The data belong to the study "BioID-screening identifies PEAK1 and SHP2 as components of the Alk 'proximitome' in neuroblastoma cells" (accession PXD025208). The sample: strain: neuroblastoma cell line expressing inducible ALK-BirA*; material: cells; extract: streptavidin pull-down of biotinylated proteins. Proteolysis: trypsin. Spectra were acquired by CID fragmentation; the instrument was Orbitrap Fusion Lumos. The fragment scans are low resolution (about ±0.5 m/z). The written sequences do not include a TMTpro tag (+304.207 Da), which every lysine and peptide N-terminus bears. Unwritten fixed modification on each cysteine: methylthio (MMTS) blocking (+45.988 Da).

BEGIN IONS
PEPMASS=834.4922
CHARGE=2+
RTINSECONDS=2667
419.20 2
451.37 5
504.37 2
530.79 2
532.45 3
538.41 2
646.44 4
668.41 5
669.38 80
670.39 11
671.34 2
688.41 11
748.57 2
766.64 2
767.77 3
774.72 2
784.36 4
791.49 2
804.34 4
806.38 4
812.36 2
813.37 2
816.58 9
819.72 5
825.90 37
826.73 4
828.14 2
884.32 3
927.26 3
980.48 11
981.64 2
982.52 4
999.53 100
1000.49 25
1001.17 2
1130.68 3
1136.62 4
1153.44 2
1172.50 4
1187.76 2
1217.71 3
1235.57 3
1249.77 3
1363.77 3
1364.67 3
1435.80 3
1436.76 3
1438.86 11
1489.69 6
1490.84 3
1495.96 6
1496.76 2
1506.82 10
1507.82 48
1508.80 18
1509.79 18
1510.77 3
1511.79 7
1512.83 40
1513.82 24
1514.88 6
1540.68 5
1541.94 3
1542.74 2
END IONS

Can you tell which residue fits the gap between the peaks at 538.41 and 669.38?
The observed gap, 130.97, agrees with the residue mass of methionine (M), 131.04.

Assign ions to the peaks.
m/z 999.53: b6+
m/z 669.38: y3+
m/z 1000.49: b6+ 13C
m/z 980.48: y6+
m/z 688.41: b3+
m/z 451.37: y1+
m/z 1136.62: y7+
m/z 784.36: y4+
m/z 982.52: b6-NH3+
m/z 1217.71: b8+
m/z 1249.77: y8+
m/z 1130.68: b7+
m/z 532.45: b2+
m/z 538.41: y2+
m/z 504.37: a2+
m/z 419.20: b1+

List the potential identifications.
NIRPVDMSK (confident)